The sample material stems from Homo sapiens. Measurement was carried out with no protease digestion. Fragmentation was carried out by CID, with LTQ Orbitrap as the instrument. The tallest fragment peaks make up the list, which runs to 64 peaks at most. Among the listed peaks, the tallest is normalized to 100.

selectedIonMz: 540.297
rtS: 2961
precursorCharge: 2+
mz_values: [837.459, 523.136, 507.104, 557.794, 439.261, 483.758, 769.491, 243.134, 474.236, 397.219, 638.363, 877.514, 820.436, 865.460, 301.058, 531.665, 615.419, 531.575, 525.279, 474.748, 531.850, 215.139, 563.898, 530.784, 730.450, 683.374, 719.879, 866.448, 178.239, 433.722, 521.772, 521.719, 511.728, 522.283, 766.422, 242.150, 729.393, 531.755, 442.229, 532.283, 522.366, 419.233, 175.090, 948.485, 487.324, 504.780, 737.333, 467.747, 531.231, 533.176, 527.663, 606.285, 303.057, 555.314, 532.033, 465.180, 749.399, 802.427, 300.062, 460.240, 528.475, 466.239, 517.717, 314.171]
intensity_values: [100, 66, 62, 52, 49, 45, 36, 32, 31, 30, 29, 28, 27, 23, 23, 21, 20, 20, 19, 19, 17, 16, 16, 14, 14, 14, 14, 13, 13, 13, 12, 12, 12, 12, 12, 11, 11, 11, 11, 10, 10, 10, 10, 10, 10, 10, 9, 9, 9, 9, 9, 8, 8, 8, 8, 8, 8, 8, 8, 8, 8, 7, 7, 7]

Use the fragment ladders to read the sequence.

The precursor's neutral mass is 1078.579 Da, given m/z 540.297 and charge 2+.

The y-ion series, read from the C-terminus, with a start of 19.018 (water plus a proton):
y 397.219: +378.201 = a gap of unknown composition
y 525.279: +128.060 = Q
y 638.363: +113.084 = L/I
y 766.422: +128.059 = Q
y 837.459: +71.037 = A
From the last y ion to the intact peptide (MH+): 242.13 = a gap that could be E + L/I, or K + N

b series read N-terminus first; origin at a proton (1.007):
b2 243.134: +242.127 = a gap that could be E + L/I, or K + N
b3 314.171: +71.037 = A
b4 442.229: +128.058 = Q
b5 555.314: +113.085 = L/I
b6 683.374: +128.060 = Q
b7 820.436: +137.062 = H
b 948.485: +128.049 = a gap that could be Q, or A + G
The last b ion falls 113.09 short of MH+ minus water, which corresponds to L/I

Result: [242.127 Da]AQLQH[128.049 Da]L, incomplete where a mass is shown. L stands for leucine or isoleucine, which have the same mass.

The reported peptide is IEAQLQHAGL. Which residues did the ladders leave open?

IE weighs 242.127, for the gap of 242.127.
AG weighs 128.059, for the gap of 128.049.
The whole peptide comes to 1078.577 Da, against 1078.579 measured.

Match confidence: confident, 99%
Fragment ions: 837.459 (y8), 483.758 (y9²⁺), 243.134 (b2), 397.219 (y4), 638.363 (y6), 820.436 (b7), 525.279 (y5), 474.748 (b9²⁺), 215.139 (a2), 683.374 (b6), 766.422 (y7), 242.150 (y3-H2O), 442.229 (b4), 419.233 (y8²⁺), 948.485 (b9), 555.314 (b5), 749.399 (y7-NH3), 802.427 (b7-H2O), 466.239 (b9-NH3²⁺), 314.171 (b3)